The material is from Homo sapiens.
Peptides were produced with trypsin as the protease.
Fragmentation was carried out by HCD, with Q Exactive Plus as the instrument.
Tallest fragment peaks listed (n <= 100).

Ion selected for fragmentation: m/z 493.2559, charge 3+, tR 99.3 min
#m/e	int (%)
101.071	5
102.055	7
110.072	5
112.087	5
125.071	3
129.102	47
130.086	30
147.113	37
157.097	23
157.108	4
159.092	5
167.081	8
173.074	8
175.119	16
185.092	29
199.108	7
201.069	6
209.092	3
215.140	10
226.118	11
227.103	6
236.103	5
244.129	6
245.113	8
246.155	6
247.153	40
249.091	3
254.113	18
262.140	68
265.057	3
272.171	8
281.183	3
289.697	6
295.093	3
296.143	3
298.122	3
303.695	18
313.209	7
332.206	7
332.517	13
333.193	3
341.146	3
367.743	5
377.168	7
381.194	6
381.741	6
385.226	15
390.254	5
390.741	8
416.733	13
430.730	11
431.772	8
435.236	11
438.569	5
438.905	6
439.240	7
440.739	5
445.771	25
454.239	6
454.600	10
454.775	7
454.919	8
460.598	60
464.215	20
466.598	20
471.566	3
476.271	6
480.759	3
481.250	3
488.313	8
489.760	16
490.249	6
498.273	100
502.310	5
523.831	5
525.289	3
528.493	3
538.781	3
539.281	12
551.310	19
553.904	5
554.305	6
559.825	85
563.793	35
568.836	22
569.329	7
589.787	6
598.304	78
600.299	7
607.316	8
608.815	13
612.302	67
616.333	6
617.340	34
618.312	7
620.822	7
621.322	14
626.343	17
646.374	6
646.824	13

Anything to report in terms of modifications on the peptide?
Yes, it carries phosphorylation on T4.

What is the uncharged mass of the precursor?
Computed: 1476.746 Da. Method: (m/z − 1.00728) × 3.

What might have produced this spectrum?
RRPT(ph)LGVQLDDK, high

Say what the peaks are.
559.83  b10-H3PO4^2
262.14  y2
460.60  p-H3PO4^3
129.10  y1-H2O
247.15  b4-H3PO4^2
147.11  y1
617.34  b11-H3PO4^2
130.09  y1-NH3
445.77  b8-H3PO4^2
303.70  b5-H3PO4^2
608.82  b10^2
430.73  b7^2
435.24  y8-H2O^2
245.11  y2-NH3
377.17  y3
313.21  b2
618.31  y5
332.21  b6-H3PO4^2
600.30  y5-H2O
244.13  y2-H2O
490.25  y4
381.19  b6^2
381.74  b7-H3PO4^2
112.09  Imm-R-NH3
101.07  Imm-Q
502.31  b9-H3PO4^2
157.11  b2^2
296.14  b4^2

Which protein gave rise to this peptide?
THO complex subunit 5 (THOC5, Q13769), residues 325 to 336.

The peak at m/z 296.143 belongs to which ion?
Assignment for m/z 296.143: b4^2, i.e. the first 4 residues (RRPT), charge 2+.

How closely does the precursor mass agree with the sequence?
Compared with the calculated m/z (493.2556), the error amounts to +0.6 ppm.